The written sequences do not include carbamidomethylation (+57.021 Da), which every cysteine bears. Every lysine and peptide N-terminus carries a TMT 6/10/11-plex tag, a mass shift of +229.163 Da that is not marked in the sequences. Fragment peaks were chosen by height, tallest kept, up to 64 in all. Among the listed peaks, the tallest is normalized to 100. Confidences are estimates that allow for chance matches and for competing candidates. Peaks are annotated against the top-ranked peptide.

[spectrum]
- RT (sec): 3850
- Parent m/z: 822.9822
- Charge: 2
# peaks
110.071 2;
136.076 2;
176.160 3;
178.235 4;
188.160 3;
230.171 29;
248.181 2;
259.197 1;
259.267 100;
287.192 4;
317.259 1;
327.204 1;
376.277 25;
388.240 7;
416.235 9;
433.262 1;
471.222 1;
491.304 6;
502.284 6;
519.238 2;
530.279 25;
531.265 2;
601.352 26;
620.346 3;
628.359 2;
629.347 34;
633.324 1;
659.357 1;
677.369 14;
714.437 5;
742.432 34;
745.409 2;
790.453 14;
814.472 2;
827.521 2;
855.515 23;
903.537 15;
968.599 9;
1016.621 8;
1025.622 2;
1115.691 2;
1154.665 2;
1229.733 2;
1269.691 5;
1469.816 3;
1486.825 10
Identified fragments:
376.28 → y_1
491.30 → y_2
620.35 → y_3
677.37 → y_4
790.45 → y_5
903.54 → y_6
1016.62 → y_7
1115.69 → y_8
1229.73 → y_9
287.19 → b_1
416.24 → b_2
530.28 → b_3
629.35 → b_4
742.43 → b_5
855.52 → b_6
968.60 → b_7
1025.62 → b_8
1154.67 → b_9
1269.69 → b_10
659.36 → y_4-H2O
259.20 → a_1
388.24 → a_2
502.28 → a_3
601.35 → a_4
714.44 → a_5
827.52 → a_6
814.47 → p-NH3 2+
327.20 → int. NVI
230.17 → tag ion
Best candidate: GENVILLGEDK [0.99]
Mods: only the fixed ones | Chemical formula: C67[13C]8H127N15[15N]2O23 | Monoisotopic mass: 1643.9500 Da | Precursor mass error: -0.1 ppm | Share of listed intensity explained: 69% | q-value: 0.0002

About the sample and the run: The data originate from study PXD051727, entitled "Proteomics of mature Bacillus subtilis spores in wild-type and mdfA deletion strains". The material is from Bacillus subtilis PY79. Conditions of this sample: strain: PY79; material: mature spores; extract: high pH reversed-phase peptide fraction; fraction: 2. Proteolysis was carried out with trypsin. The instrument in this experiment was Orbitrap Fusion.